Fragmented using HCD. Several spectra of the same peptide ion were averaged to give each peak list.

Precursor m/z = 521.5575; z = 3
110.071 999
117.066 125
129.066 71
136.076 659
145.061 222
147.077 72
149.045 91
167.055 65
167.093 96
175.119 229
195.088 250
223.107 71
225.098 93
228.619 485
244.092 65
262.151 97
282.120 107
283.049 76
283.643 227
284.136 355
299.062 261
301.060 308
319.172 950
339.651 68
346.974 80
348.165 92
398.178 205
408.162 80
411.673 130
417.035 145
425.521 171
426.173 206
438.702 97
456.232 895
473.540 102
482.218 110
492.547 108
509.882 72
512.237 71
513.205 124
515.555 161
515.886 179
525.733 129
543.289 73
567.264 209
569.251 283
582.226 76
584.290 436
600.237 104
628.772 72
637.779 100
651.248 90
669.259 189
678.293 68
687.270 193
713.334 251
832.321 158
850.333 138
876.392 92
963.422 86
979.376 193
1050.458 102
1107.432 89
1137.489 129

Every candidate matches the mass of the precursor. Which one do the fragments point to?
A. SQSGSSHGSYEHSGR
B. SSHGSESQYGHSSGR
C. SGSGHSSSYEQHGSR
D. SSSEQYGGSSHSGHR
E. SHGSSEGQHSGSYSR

Answer: C (SGSGHSSSYEQHGSR).

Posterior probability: 99%
Matched peaks: 110.071 = imm H, 117.066 = a2, 136.076 = imm Y, 145.061 = b2, 167.093 = GH-CO internal, 175.119 = y1, 195.088 = GH internal, 225.098 = HS internal, 228.619 = y4 2+, 262.151 = y2, 282.120 = SGH internal, 283.643 = y5-H2O 2+, 284.136 = y5-NH3 2+, 319.172 = y3, 348.165 = y6-H2O 2+, 398.178 = a5, 408.162 = b5-H2O, 426.173 = b5, 438.702 = y7 2+, 456.232 = y4, 473.540 = y13 3+, 482.218 = y8 2+, 492.547 = y14 3+, 513.205 = b6, 515.555 = prec-H2O 3+, 515.886 = prec-NH3 3+, 525.733 = y9 2+, 567.264 = y5-NH3, 569.251 = y10 2+, 582.226 = b7-H2O, 584.290 = y5, 600.237 = b7, 628.772 = y11-H2O 2+, 637.779 = y11 2+, 669.259 = b8-H2O, 687.270 = b8, 713.334 = y6, 832.321 = b9-H2O, 850.333 = b9, 876.392 = y7, 963.422 = y8, 979.376 = b10, 1050.458 = y9, 1107.432 = b11, 1137.489 = y10